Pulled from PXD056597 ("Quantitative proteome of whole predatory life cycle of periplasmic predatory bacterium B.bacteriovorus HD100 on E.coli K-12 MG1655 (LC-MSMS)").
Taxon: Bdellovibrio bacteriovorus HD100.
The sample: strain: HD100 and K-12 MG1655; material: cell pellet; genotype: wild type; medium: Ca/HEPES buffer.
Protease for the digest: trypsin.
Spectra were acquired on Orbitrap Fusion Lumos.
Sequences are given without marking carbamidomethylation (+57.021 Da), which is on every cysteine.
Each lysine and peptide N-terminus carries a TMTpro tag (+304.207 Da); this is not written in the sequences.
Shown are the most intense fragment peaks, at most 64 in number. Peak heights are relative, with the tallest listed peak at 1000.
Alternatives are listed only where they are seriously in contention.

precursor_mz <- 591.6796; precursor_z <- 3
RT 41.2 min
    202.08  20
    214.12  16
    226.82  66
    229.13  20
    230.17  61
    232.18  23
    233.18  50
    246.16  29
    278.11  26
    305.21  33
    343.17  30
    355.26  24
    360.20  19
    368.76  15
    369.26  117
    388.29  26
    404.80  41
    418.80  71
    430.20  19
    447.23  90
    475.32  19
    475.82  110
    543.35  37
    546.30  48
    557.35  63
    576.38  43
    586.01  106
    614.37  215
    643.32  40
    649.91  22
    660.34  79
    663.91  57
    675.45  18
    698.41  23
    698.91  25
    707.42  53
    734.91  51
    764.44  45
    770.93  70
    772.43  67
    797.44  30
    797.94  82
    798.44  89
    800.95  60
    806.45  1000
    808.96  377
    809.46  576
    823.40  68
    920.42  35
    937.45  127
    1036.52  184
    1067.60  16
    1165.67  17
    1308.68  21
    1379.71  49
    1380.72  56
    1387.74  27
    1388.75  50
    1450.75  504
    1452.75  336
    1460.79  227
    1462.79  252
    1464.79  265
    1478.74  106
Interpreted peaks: 246.16 y2, 360.20 y3, 447.23 y4, 546.30 y5, 660.34 y6, 823.40 y7, 937.45 y8, 1036.52 y9, 369.26 b1^2, 418.80 b2^2, 475.82 b3^2, 557.35 b4^2, 614.37 b5^2, 663.91 b6^2, 707.42 b7^2, 764.44 b8^2, 229.13 y2-NH3, 343.17 y3-NH3, 430.20 y4-NH3, 643.32 y6-NH3, 920.42 y8-NH3, 698.41 b7-H2O^2, 586.01 parent-NH3^3, 305.21 cleaved tag, 698.91 b7-H2O^2 isotope
Assignment: KVNYNVSNAR (confidence 99%)
Modified residues: only the fixed ones | Molecular formula: C65[13C]14H131N19[15N]4O22 | Mass error: -1.1 ppm | Matched intensity: 26% | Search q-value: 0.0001 | Taxon: Bdellovibrio bacteriovorus | Neutral mass: 1772.017 Da